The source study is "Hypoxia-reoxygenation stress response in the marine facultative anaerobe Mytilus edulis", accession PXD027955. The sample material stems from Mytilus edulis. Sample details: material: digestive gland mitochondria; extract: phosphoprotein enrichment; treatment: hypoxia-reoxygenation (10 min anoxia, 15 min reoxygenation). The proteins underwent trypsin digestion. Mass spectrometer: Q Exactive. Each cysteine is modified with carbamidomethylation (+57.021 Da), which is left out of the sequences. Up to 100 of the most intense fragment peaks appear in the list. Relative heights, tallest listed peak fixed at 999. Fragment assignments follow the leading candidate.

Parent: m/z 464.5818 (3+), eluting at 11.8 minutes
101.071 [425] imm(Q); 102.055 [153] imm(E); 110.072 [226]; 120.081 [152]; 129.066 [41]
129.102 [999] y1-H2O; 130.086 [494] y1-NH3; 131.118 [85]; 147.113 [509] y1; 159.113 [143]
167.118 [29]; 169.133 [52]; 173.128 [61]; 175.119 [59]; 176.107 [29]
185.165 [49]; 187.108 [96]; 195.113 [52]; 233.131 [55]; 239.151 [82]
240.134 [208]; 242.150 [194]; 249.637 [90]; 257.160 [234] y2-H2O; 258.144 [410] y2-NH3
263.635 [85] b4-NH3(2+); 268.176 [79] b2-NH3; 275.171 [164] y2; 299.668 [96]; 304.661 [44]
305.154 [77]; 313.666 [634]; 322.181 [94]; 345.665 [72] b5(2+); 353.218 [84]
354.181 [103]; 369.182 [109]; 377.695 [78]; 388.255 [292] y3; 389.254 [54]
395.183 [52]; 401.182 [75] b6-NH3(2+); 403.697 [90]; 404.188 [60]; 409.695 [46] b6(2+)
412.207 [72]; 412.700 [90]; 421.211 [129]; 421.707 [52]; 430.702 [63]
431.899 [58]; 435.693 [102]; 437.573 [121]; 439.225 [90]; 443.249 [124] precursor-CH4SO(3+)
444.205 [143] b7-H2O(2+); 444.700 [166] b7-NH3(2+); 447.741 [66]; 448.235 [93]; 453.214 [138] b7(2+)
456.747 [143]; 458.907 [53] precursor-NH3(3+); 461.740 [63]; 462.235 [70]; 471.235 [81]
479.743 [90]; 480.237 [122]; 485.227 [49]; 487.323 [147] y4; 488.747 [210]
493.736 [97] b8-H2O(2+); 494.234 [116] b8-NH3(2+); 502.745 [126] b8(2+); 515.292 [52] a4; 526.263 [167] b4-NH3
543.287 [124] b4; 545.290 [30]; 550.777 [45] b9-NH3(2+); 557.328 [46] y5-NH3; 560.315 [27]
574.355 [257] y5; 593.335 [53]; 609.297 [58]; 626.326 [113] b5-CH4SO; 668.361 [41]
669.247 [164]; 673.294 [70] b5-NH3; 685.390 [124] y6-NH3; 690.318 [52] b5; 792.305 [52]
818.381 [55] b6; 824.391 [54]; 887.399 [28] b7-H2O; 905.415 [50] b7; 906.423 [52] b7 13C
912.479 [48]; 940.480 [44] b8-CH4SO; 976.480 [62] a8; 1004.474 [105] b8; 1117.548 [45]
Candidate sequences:
1. KREEM[+15.9949]QSVLQK (0.99)
Formula: C57H102N18O20S; Theoretical neutral mass: 1390.7238 Da; Precursor error: -0.2 ppm; Matched intensity: 54%; Backbone bonds with an ion: 7 of 10; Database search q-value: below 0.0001; Species: Mytilus edulis; Order taken from the database: K1-E4